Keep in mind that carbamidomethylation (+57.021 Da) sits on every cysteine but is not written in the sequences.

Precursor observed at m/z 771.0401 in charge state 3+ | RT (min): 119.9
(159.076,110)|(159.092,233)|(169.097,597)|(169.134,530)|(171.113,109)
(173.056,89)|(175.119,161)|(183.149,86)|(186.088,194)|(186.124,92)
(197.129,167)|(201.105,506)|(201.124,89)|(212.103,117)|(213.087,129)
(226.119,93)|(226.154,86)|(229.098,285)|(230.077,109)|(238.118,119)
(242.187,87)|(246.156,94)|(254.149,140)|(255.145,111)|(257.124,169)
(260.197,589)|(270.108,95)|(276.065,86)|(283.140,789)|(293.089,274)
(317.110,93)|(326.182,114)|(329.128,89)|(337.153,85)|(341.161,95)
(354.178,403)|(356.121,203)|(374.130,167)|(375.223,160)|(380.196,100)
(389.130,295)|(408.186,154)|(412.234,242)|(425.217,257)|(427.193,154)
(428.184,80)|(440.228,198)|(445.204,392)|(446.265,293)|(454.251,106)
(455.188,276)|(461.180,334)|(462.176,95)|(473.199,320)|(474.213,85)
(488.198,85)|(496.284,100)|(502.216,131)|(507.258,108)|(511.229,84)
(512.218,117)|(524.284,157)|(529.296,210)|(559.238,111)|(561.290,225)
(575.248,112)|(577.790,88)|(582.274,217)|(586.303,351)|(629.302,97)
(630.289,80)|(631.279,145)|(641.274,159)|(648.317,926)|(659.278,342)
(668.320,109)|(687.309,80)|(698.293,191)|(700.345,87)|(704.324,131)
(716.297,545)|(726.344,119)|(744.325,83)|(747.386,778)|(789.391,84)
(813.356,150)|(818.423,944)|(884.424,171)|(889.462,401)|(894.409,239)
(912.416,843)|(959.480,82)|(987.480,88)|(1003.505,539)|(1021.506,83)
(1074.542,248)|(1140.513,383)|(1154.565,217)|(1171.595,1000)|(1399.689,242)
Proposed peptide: N[Deamidated]GGSGVWGPVPMPANAAVSDADLK (99%)
Modifications: deamidation on N1 | Elemental formula: C100H155N27O34S | Calculated mass: 2310.0950 Da | Explained intensity: 73% | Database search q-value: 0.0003 | Source protein: Cytochrome c551/c552 h16_A3570 (Rmet_3424, Q1LHT0) | Residues: 72-95 | Protein's organism: Cupriavidus metallidurans | Order not shown by the fragments: N1-G2, P11-M12, L23-K24
Marked peaks:
immonium W 159.092
int(PA) 169.097
int(PV-CO) 169.134
int(AV) 171.113
b2 173.056
int(AN) 186.088
int(PV) 197.129
b3 230.077
y2-H2O 242.187
int(GPV) 254.149
int(ANA) 257.124
y2 260.197
int(PAN) 283.140
b4 317.110
int(WGP) 341.161
int(PANA) 354.178
b5-H2O 356.121
b5 374.130
y3 375.223
int(SDAD) 389.130
int(PANAA) 425.217
int(VWGP) 440.228
a6 445.204
y4 446.265
b6-H2O 455.188
b6 473.199
int(PMPAN) 511.229
int(PANAAV) 524.284
y5 561.290
y12-NH3^2+ 577.790
int(PMPANA) 582.274
y12^2+ 586.303
a7 631.279
b7-H2O 641.274
y6 648.317
b7 659.278
b8-H2O 698.293
y14^2+ 700.345
b8 716.297
y7 747.386
b9 813.356
y8 818.423
a10 884.424
y9 889.462
b10-H2O 894.409
b10 912.416
y10 1003.505
y11 1074.542
b12 1140.513
y12-NH3 1154.565
y12 1171.595
y14 1399.689

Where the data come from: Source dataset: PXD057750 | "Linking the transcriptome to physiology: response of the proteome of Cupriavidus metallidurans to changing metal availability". Material from Cupriavidus metallidurans CH34 was analysed. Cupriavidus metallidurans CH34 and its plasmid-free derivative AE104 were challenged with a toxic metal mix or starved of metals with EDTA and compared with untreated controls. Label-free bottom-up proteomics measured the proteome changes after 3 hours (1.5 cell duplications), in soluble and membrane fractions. Sample conditions: medium: Tris-buffered mineral salt medium with sodium gluconate. Proteins were subjected to digestion with trypsin. Instrument: Orbitrap Exploris 480, HCD.